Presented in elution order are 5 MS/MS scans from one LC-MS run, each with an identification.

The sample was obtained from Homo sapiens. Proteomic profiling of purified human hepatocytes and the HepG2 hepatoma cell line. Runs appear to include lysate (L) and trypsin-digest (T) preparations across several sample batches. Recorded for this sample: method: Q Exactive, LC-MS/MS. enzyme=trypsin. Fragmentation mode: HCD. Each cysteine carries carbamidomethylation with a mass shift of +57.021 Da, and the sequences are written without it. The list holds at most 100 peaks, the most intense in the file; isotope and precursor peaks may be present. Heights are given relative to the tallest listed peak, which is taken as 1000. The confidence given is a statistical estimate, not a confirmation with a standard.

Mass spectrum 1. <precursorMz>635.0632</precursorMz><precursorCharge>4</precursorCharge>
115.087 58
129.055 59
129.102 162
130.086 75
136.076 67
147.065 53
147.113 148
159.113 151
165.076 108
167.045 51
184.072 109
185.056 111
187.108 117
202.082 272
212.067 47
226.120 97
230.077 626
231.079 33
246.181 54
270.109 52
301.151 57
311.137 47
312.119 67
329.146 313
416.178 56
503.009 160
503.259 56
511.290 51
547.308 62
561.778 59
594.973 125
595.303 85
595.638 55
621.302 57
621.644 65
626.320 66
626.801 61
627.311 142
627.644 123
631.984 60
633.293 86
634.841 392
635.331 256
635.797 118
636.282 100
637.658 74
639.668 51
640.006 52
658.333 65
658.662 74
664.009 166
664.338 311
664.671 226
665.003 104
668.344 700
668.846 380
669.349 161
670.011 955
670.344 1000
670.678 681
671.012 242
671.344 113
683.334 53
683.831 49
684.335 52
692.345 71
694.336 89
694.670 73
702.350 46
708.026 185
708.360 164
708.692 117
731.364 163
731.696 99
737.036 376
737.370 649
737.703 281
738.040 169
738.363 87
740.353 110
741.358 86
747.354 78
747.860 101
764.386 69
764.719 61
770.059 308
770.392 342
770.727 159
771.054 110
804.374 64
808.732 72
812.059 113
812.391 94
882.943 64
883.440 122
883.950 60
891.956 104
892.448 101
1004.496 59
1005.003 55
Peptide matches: {"NDVSNPQGTLQDGTSRFTCRRK": "90%"}
Chemical formula: C102H169N37O37S
Explained intensity: 56%
Cleavages seen: 8 of 21
Assignments:
129.10 → y1-18
130.09 → y1-17
147.11 → y1
159.11 → int VS-28
187.11 → int VS
202.08 → a2
212.07 → b2-18
226.12 → int PQ
230.08 → b2
231.08 → b2 M+1
301.15 → a3
311.14 → b3-18
312.12 → b3-17
329.15 → b3
416.18 → b4
594.97 → y15^3
595.30 → y15^3 M+1
595.64 → y15^3 M+2
626.32 → y10-17^2
637.66 → y16^3
670.01 → y17^3
670.34 → y17^3 M+1
670.68 → y17^3 M+2
671.01 → y17^3 M+3
692.35 → y11^2
708.03 → y18^3
708.36 → y18^3 M+1
708.69 → y18^3 M+2
737.04 → y19^3
737.37 → y19^3 M+1
737.70 → y19^3 M+2
738.04 → y19^3 M+3
747.86 → y12-17^2
770.06 → y20^3
770.39 → y20^3 M+1
770.73 → y20^3 M+2
882.94 → y15-18^2
883.44 → y15-17^2
891.96 → y15^2

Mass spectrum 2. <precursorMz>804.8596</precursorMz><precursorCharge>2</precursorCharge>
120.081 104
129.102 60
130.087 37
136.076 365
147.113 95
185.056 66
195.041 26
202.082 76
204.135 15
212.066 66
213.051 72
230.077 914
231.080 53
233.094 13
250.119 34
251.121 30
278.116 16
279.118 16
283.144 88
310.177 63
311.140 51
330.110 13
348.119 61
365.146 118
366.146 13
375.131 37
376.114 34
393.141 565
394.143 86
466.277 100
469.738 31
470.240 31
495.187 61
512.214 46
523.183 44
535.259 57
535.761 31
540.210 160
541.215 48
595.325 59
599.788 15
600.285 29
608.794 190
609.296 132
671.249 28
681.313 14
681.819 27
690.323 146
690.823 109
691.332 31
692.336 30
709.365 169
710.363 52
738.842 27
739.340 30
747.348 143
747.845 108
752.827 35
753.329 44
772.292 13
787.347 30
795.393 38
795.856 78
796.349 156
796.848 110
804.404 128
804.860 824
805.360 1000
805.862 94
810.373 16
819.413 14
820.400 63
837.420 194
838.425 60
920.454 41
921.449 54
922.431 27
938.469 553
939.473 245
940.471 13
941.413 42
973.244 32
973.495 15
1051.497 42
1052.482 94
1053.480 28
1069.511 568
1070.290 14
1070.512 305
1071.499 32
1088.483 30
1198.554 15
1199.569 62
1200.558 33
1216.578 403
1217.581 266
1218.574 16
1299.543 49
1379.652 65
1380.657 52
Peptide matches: {"DNYFMTQNERYK": "99%"}
Chemical formula: C70H101N19O23S
Explained intensity: 91%
Cleavages seen: 11 of 11
Assignments:
120.08 → imm(F)
129.10 → y1-18
130.09 → y1-17
136.08 → imm(Y)
147.11 → y1
202.08 → a2
212.07 → b2-18
213.05 → b2-17
230.08 → b2
231.08 → b2 M+1
233.09 → int MT
250.12 → int NY-28
251.12 → int FM-28
278.12 → int NY
279.12 → int FM
283.14 → int YF-28
310.18 → y2
311.14 → int YF
365.15 → a3
366.15 → a3 M+1
375.13 → b3-18
376.11 → b3-17
393.14 → b3
394.14 → b3 M+1
466.28 → y3
469.74 → y7^2
470.24 → y7^2 M+1
512.21 → a4
523.18 → b4-17
535.26 → y8^2
535.76 → y8^2 M+1
540.21 → b4
541.22 → b4 M+1
595.33 → y4
599.79 → y9-18^2
600.29 → y9-17^2
608.79 → y9^2
609.30 → y9^2 M+1
671.25 → b5
681.31 → y10-18^2
681.82 → y10-17^2
690.32 → y10^2
690.82 → y10^2 M+1
709.37 → y5
710.36 → y5 M+1
747.35 → y11^2
747.85 → y11^2 M+1
772.29 → b6
795.86 → parent-18^2
796.35 → parent-17^2
796.85 → parent-17^2 M+1
804.86 → parent^2
805.36 → parent^2 M+1
805.86 → parent^2 M+2
819.41 → y6-18
820.40 → y6-17
837.42 → y6
838.43 → y6 M+1
920.45 → y7-18
921.45 → y7-17
938.47 → y7
939.47 → y7 M+1
940.47 → y7 M+2
1051.50 → y8-18
1052.48 → y8-17
1053.48 → y8-17 M+1
1069.51 → y8
1070.51 → y8 M+1
1216.58 → y9
1217.58 → y9 M+1
1218.57 → y9 M+2
1299.54 → b10
1379.65 → y10
1380.66 → y10 M+1

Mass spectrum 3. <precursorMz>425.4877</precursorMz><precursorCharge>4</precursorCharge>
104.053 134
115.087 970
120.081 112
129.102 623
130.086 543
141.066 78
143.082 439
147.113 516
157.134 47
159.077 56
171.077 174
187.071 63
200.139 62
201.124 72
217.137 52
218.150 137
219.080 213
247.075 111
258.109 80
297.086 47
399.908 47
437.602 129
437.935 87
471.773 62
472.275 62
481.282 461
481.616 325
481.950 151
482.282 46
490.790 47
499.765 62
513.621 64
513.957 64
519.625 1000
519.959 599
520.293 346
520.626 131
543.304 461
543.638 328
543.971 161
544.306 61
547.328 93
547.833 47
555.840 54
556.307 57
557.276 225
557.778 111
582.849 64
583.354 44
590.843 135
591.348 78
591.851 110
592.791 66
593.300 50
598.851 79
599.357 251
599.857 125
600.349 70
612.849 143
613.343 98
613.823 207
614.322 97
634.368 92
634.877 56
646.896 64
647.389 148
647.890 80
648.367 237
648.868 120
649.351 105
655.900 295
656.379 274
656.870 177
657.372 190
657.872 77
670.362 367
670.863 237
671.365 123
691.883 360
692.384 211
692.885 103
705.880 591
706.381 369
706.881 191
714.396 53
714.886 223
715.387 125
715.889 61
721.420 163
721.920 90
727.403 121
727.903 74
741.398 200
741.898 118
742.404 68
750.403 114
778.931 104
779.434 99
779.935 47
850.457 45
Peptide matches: {"AADMLSGPRRAEILAK": "99%"}
Chemical formula: C72H127N23O22S
Explained intensity: 61%
Cleavages seen: 8 of 15
Assignments:
104.05 → imm(M)
115.09 → a2
129.10 → y1-18
130.09 → y1-17
143.08 → b2
147.11 → y1
159.08 → int AD-28
187.07 → int AD
200.14 → y2-18
201.12 → y2-17
218.15 → y2
219.08 → int DM-28
247.08 → int DM
258.11 → b3
399.91 → y11^3
437.60 → y12^3
437.94 → y12^3 M+1
481.28 → y13^3
481.62 → y13^3 M+1
481.95 → y13^3 M+2
482.28 → y13^3 M+3
519.63 → y14^3
519.96 → y14^3 M+1
520.29 → y14^3 M+2
520.63 → y14^3 M+3
543.30 → y15^3
543.64 → y15^3 M+1
543.97 → y15^3 M+2
544.31 → y15^3 M+3
547.33 → y10-17^2
547.83 → y10-17^2 M+1
555.84 → y10^2
590.84 → y11-17^2
591.35 → y11-17^2 M+1
591.85 → y11-17^2 M+2
599.36 → y11^2
599.86 → y11^2 M+1
646.90 → y12-18^2
647.39 → y12-17^2
647.89 → y12-17^2 M+1
655.90 → y12^2
721.42 → y13^2
721.92 → y13^2 M+1
741.40 → b14^2
741.90 → b14^2 M+1
742.40 → b14^2 M+2
778.93 → y14^2
779.43 → y14^2 M+1
779.94 → y14^2 M+2

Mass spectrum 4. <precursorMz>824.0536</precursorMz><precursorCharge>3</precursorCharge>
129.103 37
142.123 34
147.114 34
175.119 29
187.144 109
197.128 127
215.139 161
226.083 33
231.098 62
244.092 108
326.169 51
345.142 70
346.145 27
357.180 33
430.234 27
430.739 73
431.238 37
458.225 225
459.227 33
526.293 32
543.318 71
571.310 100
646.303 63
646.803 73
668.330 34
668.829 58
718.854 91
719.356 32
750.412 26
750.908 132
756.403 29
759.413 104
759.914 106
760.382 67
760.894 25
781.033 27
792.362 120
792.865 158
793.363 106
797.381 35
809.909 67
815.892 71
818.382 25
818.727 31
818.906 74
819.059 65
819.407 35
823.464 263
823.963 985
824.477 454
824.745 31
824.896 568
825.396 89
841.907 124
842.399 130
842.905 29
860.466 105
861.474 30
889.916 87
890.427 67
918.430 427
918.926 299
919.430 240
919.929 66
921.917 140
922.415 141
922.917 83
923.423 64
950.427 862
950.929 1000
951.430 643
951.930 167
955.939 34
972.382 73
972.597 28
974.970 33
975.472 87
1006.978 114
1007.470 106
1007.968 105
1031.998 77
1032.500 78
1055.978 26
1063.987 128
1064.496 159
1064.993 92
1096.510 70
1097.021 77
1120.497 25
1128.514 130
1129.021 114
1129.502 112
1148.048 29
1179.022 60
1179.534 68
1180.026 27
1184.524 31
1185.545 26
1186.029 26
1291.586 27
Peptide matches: {"ITENIGCVM[+15.9949]TGMTADSRSQVQR": "98%"}
Chemical formula: C97H168N32O37S3
Explained intensity: 62%
Cleavages seen: 12 of 21
Assignments:
175.12 → y1
187.14 → a2
197.13 → b2-18
215.14 → b2
226.08 → int EN-18
231.10 → int TE
244.09 → int EN
326.17 → b3-18
345.14 → int TEN
346.15 → int TEN M+1
357.18 → int ENI
430.23 → a4
430.74 → y7^2
431.24 → y7^2 M+1
458.23 → b4
459.23 → b4 M+1
543.32 → a5
571.31 → b5
668.33 → y12^2
718.85 → y13^2
719.36 → y13^2 M+1
756.40 → y6-17
792.36 → y14^2
792.87 → y14^2 M+1
793.36 → y14^2 M+2
809.91 → y15-64^2
818.38 → parent-17^3
841.91 → y15^2
860.47 → y7
861.47 → y7 M+1
889.92 → y16-64^2
918.43 → y17-64^2
918.93 → y17-64^2 M+1
919.43 → y17-64^2 M+2
919.93 → y17-64^2 M+3
921.92 → y16^2
922.42 → y16^2 M+1
922.92 → y16^2 M+2
923.42 → y16^2 M+3
950.43 → y17^2
950.93 → y17^2 M+1
951.43 → y17^2 M+2
951.93 → y17^2 M+3
974.97 → y18-64^2
1006.98 → y18^2
1032.00 → y19-64^2
1032.50 → y19-64^2 M+1
1063.99 → y19^2
1064.50 → y19^2 M+1
1064.99 → y19^2 M+2
1096.51 → y20-64^2
1128.51 → y20^2
1129.02 → y20^2 M+1
1179.02 → y21^2

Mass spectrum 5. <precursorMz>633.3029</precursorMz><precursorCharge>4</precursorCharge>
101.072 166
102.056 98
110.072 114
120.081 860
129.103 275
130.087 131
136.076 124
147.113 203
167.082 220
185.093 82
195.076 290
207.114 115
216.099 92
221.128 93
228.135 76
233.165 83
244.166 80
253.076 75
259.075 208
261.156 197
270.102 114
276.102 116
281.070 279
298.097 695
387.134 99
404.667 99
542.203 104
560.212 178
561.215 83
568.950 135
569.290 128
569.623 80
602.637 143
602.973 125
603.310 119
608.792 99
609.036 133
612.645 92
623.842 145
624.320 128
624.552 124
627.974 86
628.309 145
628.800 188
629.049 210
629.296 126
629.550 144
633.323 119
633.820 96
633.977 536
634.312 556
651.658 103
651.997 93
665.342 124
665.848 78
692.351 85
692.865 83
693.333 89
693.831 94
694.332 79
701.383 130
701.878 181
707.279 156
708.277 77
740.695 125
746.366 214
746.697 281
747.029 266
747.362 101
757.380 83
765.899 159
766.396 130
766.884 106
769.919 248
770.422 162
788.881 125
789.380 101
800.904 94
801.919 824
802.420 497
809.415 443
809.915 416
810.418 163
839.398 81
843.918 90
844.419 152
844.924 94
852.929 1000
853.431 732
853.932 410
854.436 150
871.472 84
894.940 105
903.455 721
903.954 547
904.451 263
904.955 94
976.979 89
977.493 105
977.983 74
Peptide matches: {"QM[+15.9949]QSSFTSSEQELERLRSENK": "99%"}
Chemical formula: C102H168N32O41S
Explained intensity: 53%
Cleavages seen: 9 of 20
Assignments:
101.07 → a1
102.06 → imm(E)
120.08 → imm(F)
129.10 → y1-18
130.09 → y1-17
147.11 → y1
216.10 → int QS
259.08 → b2-17
261.16 → y2
276.10 → b2
387.13 → b3-17
560.21 → b5-18
561.22 → b5-18 M+1
602.64 → y15^3
602.97 → y15^3 M+1
603.31 → y15^3 M+2
628.80 → parent-18^4
629.05 → parent-17^4
629.30 → parent-17^4 M+1
629.55 → parent-17^4 M+2
651.66 → y16^3
652.00 → y16^3 M+1
692.87 → y11-17^2
701.38 → y11^2
701.88 → y11^2 M+1
707.28 → b6-18
708.28 → b6-18 M+1
757.38 → y12-17^2
765.90 → y12^2
766.40 → y12^2 M+1
800.90 → y13-17^2
809.42 → y13^2
809.92 → y13^2 M+1
810.42 → y13^2 M+2
843.92 → y14-18^2
844.42 → y14-17^2
844.92 → y14-17^2 M+1
852.93 → y14^2
853.43 → y14^2 M+1
853.93 → y14^2 M+2
854.44 → y14^2 M+3
894.94 → y15-17^2
903.46 → y15^2
903.95 → y15^2 M+1
904.45 → y15^2 M+2
904.96 → y15^2 M+3